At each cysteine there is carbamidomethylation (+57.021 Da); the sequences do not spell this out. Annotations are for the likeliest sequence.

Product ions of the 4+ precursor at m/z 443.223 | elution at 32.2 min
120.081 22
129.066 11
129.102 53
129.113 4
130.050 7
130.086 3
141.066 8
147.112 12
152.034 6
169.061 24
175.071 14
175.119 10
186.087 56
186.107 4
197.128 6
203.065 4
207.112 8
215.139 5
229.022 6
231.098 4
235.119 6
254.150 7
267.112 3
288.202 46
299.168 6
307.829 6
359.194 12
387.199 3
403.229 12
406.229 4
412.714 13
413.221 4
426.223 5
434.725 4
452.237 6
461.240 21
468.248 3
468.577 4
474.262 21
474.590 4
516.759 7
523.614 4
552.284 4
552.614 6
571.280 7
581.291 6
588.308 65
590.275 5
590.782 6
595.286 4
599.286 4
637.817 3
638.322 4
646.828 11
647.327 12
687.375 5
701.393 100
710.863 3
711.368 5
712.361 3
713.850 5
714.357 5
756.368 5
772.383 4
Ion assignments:
147.112	y1
359.194	y3
687.375	y6
412.714	y7^2+
461.240	y8^2+
307.829	y8^3+
590.275	y10^2+
646.828	y11^2+
710.863	y12^2+
474.262	y12^3+
552.284	y14^3+
203.065	b2
129.102	y1-H2O
130.086	y1-NH3
452.237	y8-H2O^2+
516.759	y9-H2O^2+
581.291	y10-H2O^2+
637.817	y11-H2O^2+
638.322	y11-NH3^2+
175.071	a2
120.081	F immonium
552.614	y14^3+ isotope
647.327	y11^2+ isotope
711.368	y12^2+ isotope
Rank 1: DSFKIEEPHEAKPDK 0.99
Theoretical neutral mass: 1768.8632 Da
Share of listed intensity explained: 35%
From protein: Microtubule-associated protein 2 (MAP2, P11137)
Protein positions: 364-378
Protein's organism: Homo sapiens
Likely co-fragmented peptide: ANLNALDR (2+), giving y1 175.119, b2 186.087, b3 299.168, y3 403.229, y5 588.308, y6 701.393, b7 712.361

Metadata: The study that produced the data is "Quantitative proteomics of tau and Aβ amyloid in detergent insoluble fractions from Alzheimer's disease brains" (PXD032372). Source species: Homo sapiens. Sample conditions: material: frontal cortex; clinical group: Alzheimer's disease. Digestion: trypsin. Instrument and fragmentation method: Orbitrap Eclipse, HCD.